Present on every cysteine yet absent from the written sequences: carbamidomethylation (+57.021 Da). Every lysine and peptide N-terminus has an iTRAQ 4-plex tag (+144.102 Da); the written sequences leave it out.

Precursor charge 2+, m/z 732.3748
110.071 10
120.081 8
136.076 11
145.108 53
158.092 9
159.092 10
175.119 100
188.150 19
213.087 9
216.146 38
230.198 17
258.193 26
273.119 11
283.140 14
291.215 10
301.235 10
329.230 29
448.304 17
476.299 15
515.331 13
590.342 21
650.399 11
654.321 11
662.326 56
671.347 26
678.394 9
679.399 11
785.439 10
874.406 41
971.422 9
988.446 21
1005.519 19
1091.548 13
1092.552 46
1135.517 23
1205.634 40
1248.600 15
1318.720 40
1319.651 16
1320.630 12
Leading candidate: ALFNPDVSWDR (0.99)
PTMs: only the fixed ones
Calculated mass: 1462.7327 Da
Cleavages seen: 6 of 10
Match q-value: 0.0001
From protein: Cytochrome c oxidase subunit NDUFA4 (Ndufa4, Q62425)
Residues: 37-47
Taxon: Mus musculus
Measured neutral mass: 1462.735 Da
Peptide ends: one end was not made by the enzyme
Ion assignments:
110.071 10 n/a
120.081 8 immonium F
136.076 11 n/a
145.108 53 cleaved tag
158.092 9 y1-17
159.092 10 immonium W
175.119 100 y1
188.150 19 a1
213.087 9 int PD
216.146 38 b1
230.198 17 n/a
258.193 26 n/a
273.119 11 y2-17
283.140 14 n/a
291.215 10 n/a
301.235 10 a2
329.230 29 b2
448.304 17 a3
476.299 15 b3
515.331 13 n/a
590.342 21 b4
650.399 11 n/a
654.321 11 n/a
662.326 56 y5
671.347 26 n/a
678.394 9 n/a
679.399 11 n/a
785.439 10 n/a
874.406 41 y7
971.422 9 y8-17
988.446 21 y8
1005.519 19 n/a
1091.548 13 n/a
1092.552 46 n/a
1135.517 23 y9
1205.634 40 n/a
1248.600 15 y10
1318.720 40 n/a
1319.651 16 n/a
1320.630 12 n/a

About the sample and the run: Biological source: Mus musculus. Experimental condition: material: sperm; itraq mix: Cmtm4 knockout and wild type. The digestion used trypsin. The instrument used was Q Exactive.